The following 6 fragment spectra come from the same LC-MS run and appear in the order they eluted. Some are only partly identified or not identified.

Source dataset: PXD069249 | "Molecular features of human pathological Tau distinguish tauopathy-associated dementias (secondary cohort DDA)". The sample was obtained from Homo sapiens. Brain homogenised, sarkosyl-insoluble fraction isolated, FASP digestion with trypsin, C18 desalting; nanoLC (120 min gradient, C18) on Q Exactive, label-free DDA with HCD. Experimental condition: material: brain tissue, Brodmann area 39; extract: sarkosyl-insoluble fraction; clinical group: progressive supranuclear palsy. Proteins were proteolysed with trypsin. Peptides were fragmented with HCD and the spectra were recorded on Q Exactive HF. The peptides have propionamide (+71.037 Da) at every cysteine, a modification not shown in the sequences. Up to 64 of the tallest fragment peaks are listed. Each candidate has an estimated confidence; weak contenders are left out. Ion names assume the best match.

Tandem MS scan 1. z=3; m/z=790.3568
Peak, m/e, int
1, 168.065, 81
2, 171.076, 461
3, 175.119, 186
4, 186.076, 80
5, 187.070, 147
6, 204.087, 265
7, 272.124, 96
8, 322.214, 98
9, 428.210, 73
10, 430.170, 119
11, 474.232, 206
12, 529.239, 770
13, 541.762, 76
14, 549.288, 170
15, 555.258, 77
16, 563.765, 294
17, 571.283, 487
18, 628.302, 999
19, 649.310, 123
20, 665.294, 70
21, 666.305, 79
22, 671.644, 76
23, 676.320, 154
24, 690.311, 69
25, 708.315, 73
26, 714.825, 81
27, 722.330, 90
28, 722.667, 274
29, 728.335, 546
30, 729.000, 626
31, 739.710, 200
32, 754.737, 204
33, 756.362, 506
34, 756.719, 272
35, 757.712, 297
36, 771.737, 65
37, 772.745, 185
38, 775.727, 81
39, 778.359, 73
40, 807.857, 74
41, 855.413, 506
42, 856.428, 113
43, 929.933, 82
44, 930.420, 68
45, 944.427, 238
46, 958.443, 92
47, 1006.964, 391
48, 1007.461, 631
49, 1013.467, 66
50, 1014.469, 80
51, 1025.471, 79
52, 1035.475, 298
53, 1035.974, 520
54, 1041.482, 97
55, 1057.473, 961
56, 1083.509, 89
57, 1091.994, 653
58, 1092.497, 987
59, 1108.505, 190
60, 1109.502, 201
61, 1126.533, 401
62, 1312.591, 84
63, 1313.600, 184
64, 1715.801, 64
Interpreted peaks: 175.119 y1 +R, 474.232 y4 +P[+15.9949]GE, 571.283 y5 +P, 628.302 y6 +G, 756.362 y7 +Q, 944.427 y9 +GM, 1057.473 y10 +P[+15.9949], 529.239 y10^2, 929.933 y18^2, 958.443 y19^2 +G, 1006.964 y20^2 +P, 1035.475 y21^2 +G, 1091.994 y22^2 +P[+15.9949], 728.335 y22^3, 187.070 b2 +GE, 1041.482 b11, 1312.591 b14 +P[+15.9949]GT, 272.124 a3, 1007.461 y20^2 iso1, 1035.974 y21^2 iso1, 1092.497 y22^2 iso1
Candidates:
1. GEP[+15.9949]GPGGRP[+15.9949]GFP[+15.9949]GTP[+15.9949]GMQGPP[+15.9949]GER | less likely, 35%

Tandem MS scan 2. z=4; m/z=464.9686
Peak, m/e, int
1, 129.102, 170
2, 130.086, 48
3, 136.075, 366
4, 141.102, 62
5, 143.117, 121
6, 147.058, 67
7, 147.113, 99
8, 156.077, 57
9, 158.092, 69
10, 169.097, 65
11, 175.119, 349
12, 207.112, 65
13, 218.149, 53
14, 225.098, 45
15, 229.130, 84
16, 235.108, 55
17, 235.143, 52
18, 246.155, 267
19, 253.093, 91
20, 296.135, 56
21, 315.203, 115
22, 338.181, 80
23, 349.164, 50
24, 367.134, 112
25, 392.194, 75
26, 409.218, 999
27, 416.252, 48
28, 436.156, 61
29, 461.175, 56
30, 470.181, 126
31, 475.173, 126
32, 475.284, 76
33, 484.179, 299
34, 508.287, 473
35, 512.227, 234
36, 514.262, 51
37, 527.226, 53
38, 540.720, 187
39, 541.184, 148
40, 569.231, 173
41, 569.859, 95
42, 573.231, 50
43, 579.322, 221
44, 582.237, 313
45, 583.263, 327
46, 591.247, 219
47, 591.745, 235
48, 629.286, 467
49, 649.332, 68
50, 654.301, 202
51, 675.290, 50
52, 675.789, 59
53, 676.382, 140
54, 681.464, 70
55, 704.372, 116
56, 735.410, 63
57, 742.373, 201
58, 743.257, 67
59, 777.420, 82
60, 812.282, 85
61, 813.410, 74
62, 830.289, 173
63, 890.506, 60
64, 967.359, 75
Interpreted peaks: 175.119 y1 +R, 246.155 y2 +A, 409.218 y3 +Y, 508.287 y4 +V, 579.322 y5 +A, 676.382 y6 +P, 777.420 y7 +T, 890.506 y8 +L, 253.093 b2 +HN[+0.9840], 367.134 b3 +N, 541.184 b4 +C, 743.257 b6 +MA, 830.289 b7 +S, 967.359 b8 +H, 484.179 b8^2, 540.720 b9^2 +L, 591.247 b10^2 +T, 675.290 b12^2 +PA, 158.092 y1-17, 229.130 y2-17, 392.194 y3-17, 812.282 b7-18, 475.173 b8-18^2, 582.237 b10-18^2, 225.098 a2, 141.102 int(PA-28), 169.097 int(PA), 207.112 int(YA-28), 235.108 int(YA), 296.135 int(ASH), 338.181 int(SHL), 136.075 imm(Y), 591.745 b10^2 iso1, 675.789 b12^2 iso1
Candidates:
1. HN[+0.9840]NCMASHLTPAVYAR | highly likely, 90%
2. HNN[+0.9840]CMASHLTPAVYAR | less likely, 5%
Localization is not certain.
Protein: Creatine kinase U-type, mitochondrial (CKMT1A, P12532) | Location: 59-74 | Order taken from the database: H1-N2, M5-A6

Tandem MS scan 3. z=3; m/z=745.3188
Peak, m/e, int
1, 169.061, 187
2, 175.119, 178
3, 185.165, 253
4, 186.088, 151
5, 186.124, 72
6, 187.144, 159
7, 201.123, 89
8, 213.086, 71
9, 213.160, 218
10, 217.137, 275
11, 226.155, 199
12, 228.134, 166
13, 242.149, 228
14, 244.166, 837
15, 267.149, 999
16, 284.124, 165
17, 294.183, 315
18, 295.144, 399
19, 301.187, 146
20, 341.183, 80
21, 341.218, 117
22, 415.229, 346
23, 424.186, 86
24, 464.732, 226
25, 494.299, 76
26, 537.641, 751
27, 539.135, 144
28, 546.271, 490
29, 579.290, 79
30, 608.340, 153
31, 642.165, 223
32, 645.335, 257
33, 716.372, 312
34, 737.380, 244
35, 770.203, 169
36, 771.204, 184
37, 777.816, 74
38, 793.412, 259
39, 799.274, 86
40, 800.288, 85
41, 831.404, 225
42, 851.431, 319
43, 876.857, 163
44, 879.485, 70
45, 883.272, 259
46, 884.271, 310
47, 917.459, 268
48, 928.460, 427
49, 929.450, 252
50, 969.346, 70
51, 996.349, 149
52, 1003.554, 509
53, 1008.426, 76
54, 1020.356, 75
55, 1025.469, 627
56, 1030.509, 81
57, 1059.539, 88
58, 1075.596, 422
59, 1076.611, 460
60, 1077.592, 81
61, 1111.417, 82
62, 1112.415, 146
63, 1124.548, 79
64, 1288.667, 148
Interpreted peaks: 294.183 y2 +FK, 494.299 y4 +SL, 608.340 y5 +N, 737.380 y6 +E, 851.431 y7 +N, 1025.469 y8 +C, 1124.548 y9 +V, 186.088 b2 +GQ, 770.203 b6, 883.272 b7 +L, 996.349 b8 +I, 1008.426 y8-17, 169.061 b2-17
Candidates:
1. GQCDLELINVCNENSLFK with an iron(III) ion in place of three protons (+52.911 Da) (unlocalised) | highly likely, 90%
Protein: Clathrin heavy chain 1 (CLTC, Q00610) | Location: 924-941

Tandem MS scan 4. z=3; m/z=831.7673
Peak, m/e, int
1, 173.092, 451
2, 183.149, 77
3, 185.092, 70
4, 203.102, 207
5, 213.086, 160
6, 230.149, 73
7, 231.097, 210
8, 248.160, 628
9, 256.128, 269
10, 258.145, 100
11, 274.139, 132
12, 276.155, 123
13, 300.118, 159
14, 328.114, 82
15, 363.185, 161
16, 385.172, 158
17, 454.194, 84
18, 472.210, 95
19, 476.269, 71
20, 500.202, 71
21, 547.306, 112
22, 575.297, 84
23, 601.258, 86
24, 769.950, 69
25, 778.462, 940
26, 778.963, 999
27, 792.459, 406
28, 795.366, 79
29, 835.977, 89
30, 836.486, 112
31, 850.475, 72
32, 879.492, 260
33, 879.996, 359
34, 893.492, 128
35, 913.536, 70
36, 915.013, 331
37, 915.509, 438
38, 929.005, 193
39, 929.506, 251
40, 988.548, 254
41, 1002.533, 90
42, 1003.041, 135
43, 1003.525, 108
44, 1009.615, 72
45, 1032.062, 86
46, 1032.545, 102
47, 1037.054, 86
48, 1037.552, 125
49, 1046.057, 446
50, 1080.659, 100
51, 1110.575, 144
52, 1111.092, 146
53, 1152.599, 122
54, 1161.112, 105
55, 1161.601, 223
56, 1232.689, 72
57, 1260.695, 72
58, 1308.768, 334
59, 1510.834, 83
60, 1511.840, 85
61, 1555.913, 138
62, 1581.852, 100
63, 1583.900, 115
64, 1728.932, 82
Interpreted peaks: 248.160 y2 +TK, 363.185 y3 +D, 476.269 y4 +L, 547.306 y5 +A, 913.536 y9, 1232.689 y11 +YR, 1555.913 y14 +PIL, 778.462 y14^2, 835.977 y15^2 +D, 879.492 y16^2 +S, 915.013 y17^2 +A, 988.548 y18^2 +F, 1046.057 y19^2 +S[+27.9949], 1110.575 y20^2 +E, 1161.112 y21^2 +T, 173.092 b2 +TA, 274.139 b3 +T, 230.149 y2-18, 769.950 y14-17^2, 1037.054 y19-18^2, 1037.552 y19-17^2, 1152.599 y21-17^2, 256.128 b3-18, 385.172 b4-18, 500.202 b5-18, 185.092 int(DP-28), 203.102 int(TE-28), 213.086 int(DP), 231.097 int(TE), 300.118 int(SDP), 778.963 y14^2 iso1, 836.486 y15^2 iso1, 879.996 y16^2 iso1, 915.509 y17^2 iso1
Candidates:
1. TATES[+27.9949]FASDPILYRPVAVALDTK | more likely than not, 70%
2. TATESFAS[+27.9949]DPILYRPVAVALDTK | less likely, 15%
Localization is not certain.
Protein: Pyruvate kinase PKM (PKM, P14618) | Location: 93-115

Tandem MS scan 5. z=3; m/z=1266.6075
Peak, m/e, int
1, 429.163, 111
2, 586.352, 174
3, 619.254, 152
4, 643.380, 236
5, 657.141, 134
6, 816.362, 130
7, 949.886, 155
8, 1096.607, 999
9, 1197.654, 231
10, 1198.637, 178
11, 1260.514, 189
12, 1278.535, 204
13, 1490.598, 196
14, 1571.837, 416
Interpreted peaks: 586.352 y6, 643.380 y7 +G, 1096.607 y11, 1197.654 y12 +T, 1571.837 y15 +FVQ, 1278.535 b12, 1490.598 b14 +PD, 1260.514 b12-18, 429.163 int(PDTD)
Candidates:
1. GSETSHCFTGLSPDTDYGVTVFVQTPNLEGPGVSVK isolated at M+1 | about even, 60%

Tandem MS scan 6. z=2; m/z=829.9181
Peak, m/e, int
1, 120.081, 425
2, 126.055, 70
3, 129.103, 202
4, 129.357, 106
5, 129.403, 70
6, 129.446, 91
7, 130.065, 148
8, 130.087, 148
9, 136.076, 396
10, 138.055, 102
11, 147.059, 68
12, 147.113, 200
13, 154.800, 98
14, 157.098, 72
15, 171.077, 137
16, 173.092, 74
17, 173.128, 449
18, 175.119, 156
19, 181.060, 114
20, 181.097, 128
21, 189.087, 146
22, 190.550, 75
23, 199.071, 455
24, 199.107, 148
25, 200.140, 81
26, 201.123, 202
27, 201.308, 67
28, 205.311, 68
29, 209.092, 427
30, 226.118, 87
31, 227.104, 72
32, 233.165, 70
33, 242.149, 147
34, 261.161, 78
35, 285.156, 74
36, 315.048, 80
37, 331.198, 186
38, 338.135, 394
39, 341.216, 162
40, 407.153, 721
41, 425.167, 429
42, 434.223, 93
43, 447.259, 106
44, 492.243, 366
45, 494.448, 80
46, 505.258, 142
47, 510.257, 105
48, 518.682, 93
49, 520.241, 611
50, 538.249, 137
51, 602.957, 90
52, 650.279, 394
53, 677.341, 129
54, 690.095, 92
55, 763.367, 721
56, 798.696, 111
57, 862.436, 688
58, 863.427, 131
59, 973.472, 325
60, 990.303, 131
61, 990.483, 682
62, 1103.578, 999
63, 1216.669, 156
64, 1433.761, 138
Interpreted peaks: 147.113 y1 +K, 650.279 y5, 763.367 y6 +L, 862.436 y7 +V, 990.483 y8 +Q, 1103.578 y9 +L, 1216.669 y10 +I, 227.104 b2 +EP, 129.103 y1-18, 130.087 y1-17, 973.472 y8-17, 209.092 b2-18, 338.135 b3-18, 425.167 b4-18, 538.249 b5-18, 199.107 a2, 173.128 int(SI-28), 201.123 int(SI), 242.149 int(LQ), 341.216 int(LQV)
Candidates:
1. EPESILQVLS[+27.9949]QMEK | more likely than not, 80%